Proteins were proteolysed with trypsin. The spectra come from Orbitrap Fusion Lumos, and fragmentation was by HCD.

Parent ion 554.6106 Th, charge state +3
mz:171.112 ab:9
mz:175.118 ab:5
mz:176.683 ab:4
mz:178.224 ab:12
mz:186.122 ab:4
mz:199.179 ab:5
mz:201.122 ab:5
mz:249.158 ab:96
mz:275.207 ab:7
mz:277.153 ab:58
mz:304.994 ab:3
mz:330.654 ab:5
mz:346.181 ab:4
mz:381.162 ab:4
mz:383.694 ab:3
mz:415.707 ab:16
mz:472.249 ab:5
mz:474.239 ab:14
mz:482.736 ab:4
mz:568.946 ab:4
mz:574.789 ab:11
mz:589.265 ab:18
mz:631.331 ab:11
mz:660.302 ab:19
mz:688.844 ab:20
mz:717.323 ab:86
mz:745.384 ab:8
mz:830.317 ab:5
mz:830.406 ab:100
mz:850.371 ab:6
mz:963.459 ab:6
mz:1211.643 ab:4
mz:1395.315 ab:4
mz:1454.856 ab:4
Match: GDLDLGKLDSEEDKK
Confidence: 90%
Modifications: none
Calculated monoisotopic mass: 1660.8156 Da
Mass error: -3.4 ppm
Matched intensity: 12%
Measured neutral mass: 1660.810 Da
Order not shown by the fragments: G1-D2, G6-K7, D9-D13
Peak identities:
m/z 275.207: y2
m/z 574.789: y10^2
m/z 631.331: y11^2
m/z 688.844: y12^2
m/z 745.384: y13^2
m/z 850.371: y7
m/z 963.459: y8
Further peaks fit a co-eluting peptide: YLLGADQNGR (2+, m/z 553.78): y1 175.118, b2 277.153, y3 346.181, y4 474.239, y5 589.265, y6 660.302, y7 717.323, y8 830.406